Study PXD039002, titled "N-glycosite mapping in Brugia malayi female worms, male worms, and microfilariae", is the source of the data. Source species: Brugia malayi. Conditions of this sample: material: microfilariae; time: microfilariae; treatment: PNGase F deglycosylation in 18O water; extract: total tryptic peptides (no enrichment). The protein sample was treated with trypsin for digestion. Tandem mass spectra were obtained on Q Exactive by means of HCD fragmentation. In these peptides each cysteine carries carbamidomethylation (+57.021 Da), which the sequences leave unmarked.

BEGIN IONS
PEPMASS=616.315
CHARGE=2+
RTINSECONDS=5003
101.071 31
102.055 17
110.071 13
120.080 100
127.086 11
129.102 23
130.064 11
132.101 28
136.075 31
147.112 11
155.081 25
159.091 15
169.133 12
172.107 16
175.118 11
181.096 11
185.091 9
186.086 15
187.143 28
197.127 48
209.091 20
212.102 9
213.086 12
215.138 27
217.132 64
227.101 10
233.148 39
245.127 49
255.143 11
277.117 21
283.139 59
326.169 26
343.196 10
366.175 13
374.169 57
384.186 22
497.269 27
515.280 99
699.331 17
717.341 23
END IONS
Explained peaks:
m/z 132.101: y1
m/z 233.148: y2
m/z 515.280: y5
m/z 215.138: b2
m/z 717.341: b6
m/z 343.196: y3-H2O
m/z 497.269: y5-H2O
m/z 197.127: b2-H2O
m/z 326.169: b3-H2O
m/z 699.331: b6-H2O
m/z 187.143: a2
m/z 127.086: internal PG-CO
m/z 155.081: internal PG
m/z 186.086: internal GQ
m/z 209.091: internal EP-H2O
m/z 217.132: internal PF-CO
m/z 227.101: internal EP
m/z 245.127: internal PF
m/z 277.117: internal FE
m/z 283.139: internal PGQ
m/z 374.169: internal EPF
m/z 384.186: internal PGQT
m/z 101.071: imm Q
m/z 102.055: imm E
m/z 120.080: imm F
Top hit: LTEPFEPGQTL (prob. 85%)
Theoretical neutral mass: 1230.6132 Da
Share of listed intensity explained: 81%
Cleavages seen: 4 of 10
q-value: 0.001
Protein match: Galectin (Bma-lec-2, A0A0H5S1P8)
Location: 17-27
Taxon: Brugia malayi
Cleavage: one end was not made by the enzyme
Stretches of unproven order: L1-T2, E3-E6, P7-Q9